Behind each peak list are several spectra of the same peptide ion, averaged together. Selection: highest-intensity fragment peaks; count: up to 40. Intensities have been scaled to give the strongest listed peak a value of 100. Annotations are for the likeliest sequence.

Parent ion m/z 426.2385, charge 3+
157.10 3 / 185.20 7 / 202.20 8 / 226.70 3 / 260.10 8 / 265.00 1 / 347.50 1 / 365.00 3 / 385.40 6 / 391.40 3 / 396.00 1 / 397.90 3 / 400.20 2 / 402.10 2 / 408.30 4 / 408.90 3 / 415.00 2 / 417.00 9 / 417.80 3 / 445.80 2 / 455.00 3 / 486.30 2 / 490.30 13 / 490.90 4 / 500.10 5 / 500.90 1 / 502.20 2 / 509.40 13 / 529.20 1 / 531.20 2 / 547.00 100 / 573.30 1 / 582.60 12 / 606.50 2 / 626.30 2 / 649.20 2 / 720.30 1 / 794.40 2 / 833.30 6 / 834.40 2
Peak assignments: {"y2": 260.10, "y7++": 397.90, "y8++": 455.00, "y9++": 490.30, "y10++": 547.00, "y10+++": 365.00, "y11++": 582.60, "b2": 185.20, "b10++": 509.40, "a2": 157.10}
Interpretation: LALANPAHNDLK
Posterior probability: 99%
Competing matches: -
Modifications: none
Chemical formula: C56H93N17O17
Theoretical neutral mass: 1275.6935 Da
Organism: Schizosaccharomyces pombe

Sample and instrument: Sample source (organism): Schizosaccharomyces pombe. The technique used to fragment the peptides was CID. The fragment scans are low resolution (about ±0.5 m/z).